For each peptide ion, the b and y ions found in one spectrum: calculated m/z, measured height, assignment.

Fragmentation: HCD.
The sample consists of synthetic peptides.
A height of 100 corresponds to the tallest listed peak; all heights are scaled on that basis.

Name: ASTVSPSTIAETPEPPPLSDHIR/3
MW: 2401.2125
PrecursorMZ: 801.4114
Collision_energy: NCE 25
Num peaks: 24
159.076 2 b2
175.119 2 y1
260.124 3 b3
359.193 7 b4
446.225 7 b5
467.759 7 y8(2+)
516.285 100 y9(2+)
627.321 2 y5
629.333 15 y11(2+)
679.857 8 y12(2+)
779.897 10 y14(2+)
836.439 3 y15(2+)
837.458 8 y7
934.510 13 y8
979.005 75 y18(2+)
1022.521 92 y19(2+)
1031.563 33 y9
1072.055 21 y20(2+)
1122.579 13 y21(2+)
1145.568 6 b12
1160.606 3 y10
1257.659 22 y11
1358.706 8 y12
1371.664 3 b14

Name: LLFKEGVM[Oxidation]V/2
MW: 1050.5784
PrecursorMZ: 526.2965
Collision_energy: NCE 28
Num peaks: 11
118.086 36 y1
227.175 35 b2
265.122 11 y2
394.239 4 b7(2+)
467.757 4 b8(2+)
469.754 5 y8(2+)
550.254 5 y5
678.349 14 y6
787.471 19 b7
825.417 100 y7
938.502 17 y8

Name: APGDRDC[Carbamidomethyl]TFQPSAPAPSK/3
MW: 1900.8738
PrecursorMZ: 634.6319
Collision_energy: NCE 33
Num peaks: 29
147.113 5 y1
169.097 8 b2
226.119 2 b3
234.145 6 y2
249.127 2 b5(2+)
250.147 1 y5(2+)
331.198 59 y3
341.146 1 b4
377.708 19 y8(2+)
386.656 3 b7(2+)
402.235 6 y4
437.180 7 b8(2+)
499.287 49 y5
510.714 5 b9(2+)
570.325 17 y6
574.743 7 b10(2+)
612.274 3 b6
657.357 19 y7
754.409 100 y8
772.304 3 b7
781.375 1 y14(2+)
867.399 5 y16(2+)
873.352 18 b8
882.468 3 y9
915.926 1 y17(2+)
1020.420 20 b9
1029.536 1 y10
1148.479 16 b10
1403.601 1 b13

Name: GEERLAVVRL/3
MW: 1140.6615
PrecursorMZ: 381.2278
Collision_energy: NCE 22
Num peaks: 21
132.102 1 y1
187.071 11 b2
194.139 1 y3(2+)
236.611 1 b4(2+)
243.674 5 y4(2+)
279.192 1 y5(2+)
288.203 2 y2
293.153 1 b5(2+)
328.672 6 b6(2+)
378.206 1 b7(2+)
387.271 26 y3
413.785 6 y7(2+)
472.215 6 b4
478.306 100 y8(2+)
486.340 30 y4
542.827 3 y9(2+)
557.377 9 y5
585.299 6 b5
656.336 13 b6
670.461 1 y6
755.405 1 b7

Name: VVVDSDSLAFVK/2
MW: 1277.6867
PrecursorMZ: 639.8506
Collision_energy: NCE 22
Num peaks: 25
147.113 5 y1
199.144 99 b2
246.181 4 y2
298.213 15 b3
393.250 6 y3
413.239 6 b4
433.735 1 y8(2+)
464.287 5 y4
491.248 1 y9(2+)
500.271 2 b5
540.782 24 y10(2+)
577.371 2 y5
590.316 6 y11(2+)
615.298 2 b6
664.403 5 y6
702.330 1 b7
779.430 7 y7
815.415 1 b8
866.462 16 y8
886.452 2 b9
981.489 43 y9
1033.520 2 b10
1080.557 100 y10
1132.589 1 b11
1179.626 3 y11

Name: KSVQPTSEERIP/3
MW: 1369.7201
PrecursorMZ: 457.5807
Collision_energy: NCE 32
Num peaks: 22
116.071 40 y1
216.134 3 b2
222.134 5 b4(2+)
229.155 2 y2
270.661 1 b5(2+)
315.203 10 b3
321.184 10 b6(2+)
365.690 2 y6(2+)
385.256 13 y3
443.261 41 b4
464.740 10 y8(2+)
514.298 50 y4
540.314 4 b5
571.794 17 b10(2+)
628.336 3 b11(2+)
641.362 4 b6
643.341 33 y5
728.394 3 b7
730.373 100 y6
831.421 13 y7
857.436 1 b8
928.473 3 y8

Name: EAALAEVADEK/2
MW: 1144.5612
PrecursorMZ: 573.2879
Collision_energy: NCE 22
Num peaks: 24
147.113 3 y1
201.087 23 b2
272.124 33 b3
276.155 9 y2
345.669 1 y6(2+)
381.187 1 y7(2+)
385.208 15 b4
391.182 14 y3
437.729 14 y8(2+)
456.245 8 b5
462.219 25 y4
473.248 11 y9(2+)
508.767 2 y10(2+)
561.288 31 y5
585.288 3 b6
684.356 2 b7
690.330 58 y6
755.393 2 b8
761.368 100 y7
870.420 1 b9
874.452 20 y8
945.489 19 y9
999.463 1 b10
1016.526 1 y10

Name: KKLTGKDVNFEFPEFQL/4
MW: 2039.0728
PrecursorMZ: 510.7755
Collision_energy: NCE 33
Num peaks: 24
129.102 46 b2(2+)
132.102 72 y1
257.197 7 b2
260.160 8 y2
328.866 1 b9(3+)
370.281 6 b3
377.889 2 b10(3+)
407.229 4 y3
420.903 9 b11(3+)
435.774 3 b8(2+)
469.926 5 b12(3+)
471.329 4 b4
492.795 20 b9(2+)
528.350 2 b5
566.330 33 b10(2+)
630.851 66 b11(2+)
633.324 21 y5
704.385 100 b12(2+)
752.912 6 b13(2+)
771.472 2 b7
780.393 9 y6
817.433 27 b14(2+)
870.541 3 b8
1260.695 2 b11

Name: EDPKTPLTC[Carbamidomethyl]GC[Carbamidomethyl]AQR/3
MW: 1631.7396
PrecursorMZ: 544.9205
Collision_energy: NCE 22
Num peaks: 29
175.119 5 y1
245.077 20 b2
267.626 4 y4(2+)
296.137 8 y5(2+)
303.178 7 y2
334.666 3 b6(2+)
374.215 17 y3
376.152 48 y6(2+)
391.208 4 b7(2+)
426.676 43 y7(2+)
441.732 6 b8(2+)
521.747 2 b9(2+)
531.745 9 y9(2+)
534.245 21 y4
550.258 3 b10(2+)
571.272 3 b5
582.268 5 y10(2+)
591.267 81 y5
630.273 2 b11(2+)
646.316 4 y11(2+)
668.325 2 b6
694.842 100 y12(2+)
751.297 62 y6
781.409 9 b7
852.345 28 y7
882.457 4 b8
1042.487 1 b9
1062.482 2 y9
1163.530 1 y10

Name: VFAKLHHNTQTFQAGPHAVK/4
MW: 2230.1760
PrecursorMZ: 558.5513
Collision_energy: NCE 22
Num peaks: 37
147.113 14 y1
246.181 4 y2
247.144 16 b2
276.169 4 y5(2+)
304.679 8 y6(2+)
340.198 9 y7(2+)
404.227 4 y8(2+)
417.243 13 b7(2+)
426.563 5 b11(3+)
474.264 7 b8(2+)
475.586 7 b12(3+)
512.595 28 y14(3+)
518.272 36 b13(3+)
524.788 4 b9(2+)
528.285 6 y10(2+)
541.951 10 b14(3+)
551.330 20 y5
560.958 9 b15(3+)
588.817 14 b10(2+)
595.976 6 y16(3+)
608.352 34 y6
638.675 8 y17(3+)
638.996 16 b17(3+)
639.341 59 b11(2+)
642.838 10 y12(2+)
662.354 80 y18(3+)
662.675 100 b18(3+)
679.389 50 y7
695.697 32 b19(3+)
699.860 12 y13(2+)
711.376 21 y19(3+)
712.875 46 b12(2+)
768.389 6 y14(2+)
776.905 22 b13(2+)
807.447 24 y8
812.423 9 b14(2+)
840.934 6 b15(2+)

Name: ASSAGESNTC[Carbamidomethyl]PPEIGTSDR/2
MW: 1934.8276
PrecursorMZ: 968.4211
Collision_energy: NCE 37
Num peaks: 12
159.076 13 b2
175.119 29 y1
377.178 7 y3
535.247 35 y5
648.331 21 y6
777.374 8 y7
874.427 21 y8
971.479 100 y9
1131.510 23 y10
1232.558 12 y11
1346.600 9 y12
1433.633 12 y13

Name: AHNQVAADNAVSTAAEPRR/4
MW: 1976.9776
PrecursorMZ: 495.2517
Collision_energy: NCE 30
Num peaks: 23
175.119 4 y1
214.640 4 y3(2+)
275.640 3 b5(2+)
311.159 3 b6(2+)
350.198 5 y6(2+)
400.722 13 y7(2+)
404.191 3 b8(2+)
428.273 8 y3
444.238 100 y8(2+)
451.205 3 b4
461.212 12 b9(2+)
493.773 70 y9(2+)
496.731 14 b10(2+)
529.291 21 y10(2+)
550.273 7 b5
586.313 21 y11(2+)
621.310 13 b6
636.321 7 y18(3+)
643.826 24 y12(2+)
679.345 11 y13(2+)
692.347 9 b7
807.374 10 b8
992.454 7 b10